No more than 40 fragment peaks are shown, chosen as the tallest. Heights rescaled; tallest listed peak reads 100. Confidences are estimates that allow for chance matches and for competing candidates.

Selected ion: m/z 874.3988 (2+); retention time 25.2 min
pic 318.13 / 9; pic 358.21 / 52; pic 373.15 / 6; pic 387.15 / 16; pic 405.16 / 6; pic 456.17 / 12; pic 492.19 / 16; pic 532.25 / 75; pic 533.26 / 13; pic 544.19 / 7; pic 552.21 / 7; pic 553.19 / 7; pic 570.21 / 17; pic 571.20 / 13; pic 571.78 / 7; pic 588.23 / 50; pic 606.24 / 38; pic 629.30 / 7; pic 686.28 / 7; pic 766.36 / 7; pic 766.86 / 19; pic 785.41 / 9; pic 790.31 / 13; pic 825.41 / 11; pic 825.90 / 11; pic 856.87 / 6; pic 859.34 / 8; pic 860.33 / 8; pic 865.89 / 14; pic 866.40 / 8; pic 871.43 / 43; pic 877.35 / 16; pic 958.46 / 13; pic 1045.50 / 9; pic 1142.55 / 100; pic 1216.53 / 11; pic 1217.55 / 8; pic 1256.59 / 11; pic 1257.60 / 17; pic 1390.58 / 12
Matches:
#1 SETSSNPSSPEIC[Propionamide]PNK | 0.99
Modified residues: propionamide on C13
Error: +5.7 ppm
Share of listed intensity explained: 77%
Organism: Homo sapiens
Order taken from the database: S1-E2, P10-I12, P14-K16
Peak assignments:
- 318.13: b_3
- 358.21: y_3
- 387.15: b_4-H2O
- 405.16: b_4
- 492.19: b_5
- 532.25: y_4
- 571.78: y_10²⁺
- 588.23: b_6-H2O
- 606.24: b_6
- 766.36: y_14²⁺
- 790.31: b_8
- 859.34: b_9-H2O
- 860.33: b_9-NH3
- 865.89: precursor-NH3²⁺
- 871.43: y_7
- 877.35: b_9
- 958.46: y_8
- 1045.50: y_9
- 1142.55: y_10
- 1216.53: b_12
- 1256.59: y_11
- 1257.60: y_11 13C
- 1390.58: b_13

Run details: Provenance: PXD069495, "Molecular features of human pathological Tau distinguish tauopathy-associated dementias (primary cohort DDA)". Sample source (organism): Homo sapiens. Conditions of this sample: material: cerebral cortex; clinical group: chronic traumatic encephalopathy; extract: sarkosyl-insoluble fraction. Digestion was done with trypsin. Data were collected on timsTOF Pro.